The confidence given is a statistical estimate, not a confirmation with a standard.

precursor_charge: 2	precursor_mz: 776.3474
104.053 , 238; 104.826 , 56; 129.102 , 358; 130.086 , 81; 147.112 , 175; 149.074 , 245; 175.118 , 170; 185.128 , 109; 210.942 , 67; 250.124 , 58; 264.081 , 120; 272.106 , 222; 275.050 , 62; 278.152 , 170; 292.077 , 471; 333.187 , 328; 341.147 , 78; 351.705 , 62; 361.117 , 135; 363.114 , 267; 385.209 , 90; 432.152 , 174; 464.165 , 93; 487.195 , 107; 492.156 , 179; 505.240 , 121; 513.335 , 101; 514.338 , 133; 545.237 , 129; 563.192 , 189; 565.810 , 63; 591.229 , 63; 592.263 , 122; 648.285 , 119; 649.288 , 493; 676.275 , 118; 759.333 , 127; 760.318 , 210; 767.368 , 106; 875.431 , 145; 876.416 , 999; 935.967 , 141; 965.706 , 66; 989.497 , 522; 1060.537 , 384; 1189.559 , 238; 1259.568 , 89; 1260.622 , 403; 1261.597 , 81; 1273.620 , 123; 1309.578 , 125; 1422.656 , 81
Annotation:
175.118,y(1) +R
333.187,y(3) +GT
505.240,y(5) +GN(deam)
592.263,y(6) +S
649.288,y(7) +G
876.416,y(9) +VQ
989.497,y(10) +I
1060.537,y(11) +A
1260.622,y(13) +AE
292.077,b(2) +MC(cam)
363.114,b(3) +A
492.156,b(4) +E
563.192,b(5) +A
676.275,b(6) +I
759.333,y(8)-H2O
760.318,y(8)-NH3
264.081,a(2)
464.165,a(4)
648.285,a(6)
185.128,AI internal
361.117,C(cam)AE internal
385.209,AEAI internal
432.152,C(cam)AEA internal
104.053,M immonium
Possible sequences:
  MC(cam)AEAIVQGSGN(deam)GTR - 0.98
Mods: carbamidomethylation on C2 and deamidation on N12
Calculated monoisotopic mass: 1550.6817 Da
Error: -1.0 ppm
Share of listed intensity explained: 64%
Bonds covered: 10 of 14
Order not shown by the fragments: M1-C2, V7-Q8, G11-N12, G13-T14

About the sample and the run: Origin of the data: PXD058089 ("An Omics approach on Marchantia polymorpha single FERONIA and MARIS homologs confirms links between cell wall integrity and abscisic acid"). The sample material stems from Marchantia polymorpha. Conditions of this sample: run type: fraction series; material: thallus with rhizoids; pooled conditions: Tak-1, Tak-2, Mpfer-1, Mpmri-1; extract: strong cation exchange fractionation; fraction: SCX fraction 5. The proteins underwent trypsin digestion. Precursors were fragmented using HCD; instrument: Q Exactive Plus.